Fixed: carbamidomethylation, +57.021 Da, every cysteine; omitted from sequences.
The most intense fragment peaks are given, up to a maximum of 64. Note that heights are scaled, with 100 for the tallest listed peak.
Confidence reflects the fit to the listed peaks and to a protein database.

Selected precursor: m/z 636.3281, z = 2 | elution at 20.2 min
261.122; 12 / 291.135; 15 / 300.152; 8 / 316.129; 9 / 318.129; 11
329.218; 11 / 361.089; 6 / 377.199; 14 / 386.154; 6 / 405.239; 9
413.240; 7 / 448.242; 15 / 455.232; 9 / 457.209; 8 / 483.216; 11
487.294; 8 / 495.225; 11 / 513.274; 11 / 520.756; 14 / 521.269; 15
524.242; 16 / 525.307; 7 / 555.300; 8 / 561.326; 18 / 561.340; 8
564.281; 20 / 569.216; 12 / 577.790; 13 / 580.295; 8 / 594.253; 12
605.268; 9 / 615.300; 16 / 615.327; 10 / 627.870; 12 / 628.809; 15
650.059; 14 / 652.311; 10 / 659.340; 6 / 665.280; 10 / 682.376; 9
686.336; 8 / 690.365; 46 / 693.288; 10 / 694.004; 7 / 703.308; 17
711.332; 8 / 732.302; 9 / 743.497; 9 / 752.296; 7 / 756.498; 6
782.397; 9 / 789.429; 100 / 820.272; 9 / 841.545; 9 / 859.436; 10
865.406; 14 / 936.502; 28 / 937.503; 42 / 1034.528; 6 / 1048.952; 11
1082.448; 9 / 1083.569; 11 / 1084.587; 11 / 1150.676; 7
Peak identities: 377.20 y3, 413.24 internal VELA, 448.24 y4, 483.22 b4, 561.33 y5, 564.28 b5-H2O, 690.37 y6, 711.33 b6, 789.43 y7, 936.50 y8, 1083.57 y9
Top hit: STFFVELAETK (prob. 0.99)
Molecular formula: C59H90N12O19; Error: -2.3 ppm; Intensity explained: 33%; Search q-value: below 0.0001; Species: Saccharomyces cerevisiae; Neutral mass: 1270.642 Da

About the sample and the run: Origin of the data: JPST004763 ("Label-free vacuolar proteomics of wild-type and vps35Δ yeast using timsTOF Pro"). Sample organism: Saccharomyces cerevisiae. Sample details: strain: BY4741; material: isolated vacuoles; genotype: vps35 deletion; time: stationary phase. The protease here was trypsin. Instrument for these spectra: timsTOF Pro.